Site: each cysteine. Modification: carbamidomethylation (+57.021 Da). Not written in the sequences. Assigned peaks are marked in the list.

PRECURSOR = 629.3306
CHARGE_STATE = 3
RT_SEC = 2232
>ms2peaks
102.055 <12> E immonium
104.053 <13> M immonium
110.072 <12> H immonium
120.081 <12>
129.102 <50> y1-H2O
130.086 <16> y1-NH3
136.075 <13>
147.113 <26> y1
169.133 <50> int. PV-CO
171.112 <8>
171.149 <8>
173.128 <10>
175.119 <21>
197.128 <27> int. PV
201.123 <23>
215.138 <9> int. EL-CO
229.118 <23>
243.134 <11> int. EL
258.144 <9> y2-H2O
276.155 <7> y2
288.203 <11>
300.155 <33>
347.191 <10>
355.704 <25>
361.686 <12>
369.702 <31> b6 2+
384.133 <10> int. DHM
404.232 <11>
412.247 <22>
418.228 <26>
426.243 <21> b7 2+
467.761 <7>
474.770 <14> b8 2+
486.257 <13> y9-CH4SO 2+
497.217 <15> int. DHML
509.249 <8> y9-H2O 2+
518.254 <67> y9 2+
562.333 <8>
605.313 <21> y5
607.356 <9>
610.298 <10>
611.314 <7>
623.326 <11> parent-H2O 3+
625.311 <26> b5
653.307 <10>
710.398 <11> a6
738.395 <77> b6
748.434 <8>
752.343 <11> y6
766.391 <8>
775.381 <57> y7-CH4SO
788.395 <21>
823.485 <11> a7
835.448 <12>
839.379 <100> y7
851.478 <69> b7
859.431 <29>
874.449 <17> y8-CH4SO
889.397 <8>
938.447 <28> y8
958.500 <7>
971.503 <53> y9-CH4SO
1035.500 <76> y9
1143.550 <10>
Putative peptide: LKDHMLIPVSM[+15.9949]SELEK
Estimated probability: 99%
Other possibilities: n/a
Mass error: +0.6 ppm
Backbone bonds with an ion: 9 of 15
Protein: N(G),N(G)-dimethylarginine dimethylaminohydrolase 1 (DDAH1, O94760)
Location: 252-267
Organism: Homo sapiens
Stretches of unproven order: L1-M5, S12-L14

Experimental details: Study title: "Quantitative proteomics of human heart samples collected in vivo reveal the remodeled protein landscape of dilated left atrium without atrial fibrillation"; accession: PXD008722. Organism: Homo sapiens. Experimental condition: material: right atrium biopsy; clinical group: mitral valve regurgitation; fraction: 12. The peptides come from proteins digested with trypsin. Precursors were fragmented using HCD; instrument: Q Exactive.